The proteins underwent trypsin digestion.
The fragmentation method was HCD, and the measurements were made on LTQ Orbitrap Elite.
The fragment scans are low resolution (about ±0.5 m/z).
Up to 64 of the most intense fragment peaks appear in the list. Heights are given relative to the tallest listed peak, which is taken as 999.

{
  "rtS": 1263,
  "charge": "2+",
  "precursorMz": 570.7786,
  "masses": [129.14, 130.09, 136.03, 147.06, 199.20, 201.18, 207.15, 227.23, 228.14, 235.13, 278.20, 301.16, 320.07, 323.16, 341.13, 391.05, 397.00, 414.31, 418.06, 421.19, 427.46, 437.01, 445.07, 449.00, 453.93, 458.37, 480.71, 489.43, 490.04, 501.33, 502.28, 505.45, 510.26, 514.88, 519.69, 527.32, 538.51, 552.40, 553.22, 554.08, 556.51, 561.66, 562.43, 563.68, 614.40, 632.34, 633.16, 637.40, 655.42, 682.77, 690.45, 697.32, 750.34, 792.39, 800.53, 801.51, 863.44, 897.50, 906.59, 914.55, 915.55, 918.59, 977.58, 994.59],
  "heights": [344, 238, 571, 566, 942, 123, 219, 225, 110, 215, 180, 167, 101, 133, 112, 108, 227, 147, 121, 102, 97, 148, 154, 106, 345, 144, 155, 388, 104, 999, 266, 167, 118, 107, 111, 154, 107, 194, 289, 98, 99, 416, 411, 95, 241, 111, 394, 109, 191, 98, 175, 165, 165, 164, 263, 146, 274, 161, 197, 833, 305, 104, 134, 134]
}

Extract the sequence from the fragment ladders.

A precursor at m/z 570.7786 with charge 2+ means a neutral mass of 1139.543 Da.

The y ladder begins at 19.018 (water plus a proton) and is read from the C-terminus:
y1 147.06: +128.04 = K/Q
y2 278.20: +131.14 = M
y? 655.42: +377.22 = a gap, not read here
y? 792.39: +136.97 = H
y? 906.59: +114.20 = N
y? 977.58: +70.99 = A
Interval from the last y ion to the full peptide (MH+): 162.97 = Y

Reading the b ions from the N-terminus, with a proton (1.007) as the start:
b? 235.13: +234.12 = a gap, not read here
b? 750.34: +515.21 = a gap, not read here
b? 863.44: +113.10 = L/I
b? 994.59: +131.15 = M
The last b ion falls 127.95 short of MH+ minus water, which corresponds to K/Q

From b 750.34, y 655.42 and the neutral mass: 264.20 = a gap, perhaps T + Y

Reading, N- to C-terminus: YANH<264.20>LM(K/Q) (unresolved stretches are given as masses). Mass does not tell L from I, so L stands for either.

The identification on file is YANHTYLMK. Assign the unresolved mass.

The gap of 264.20 is TY, calculated 264.111.
Its calculated mass is 1139.543 Da, and the precursor gives 1139.543.

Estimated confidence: confident
What each peak is:
y1-H2O 129.14
y1 147.06
a2 207.15
b2 235.13
y2 278.20
y7(2+) 453.93
y8(2+) 489.43
precursor-H2O(2+) 561.66
y5-H2O 637.40
y5 655.42
b6 750.34
y6 792.39
b7 863.44
y7 906.59
y8 977.58
b8 994.59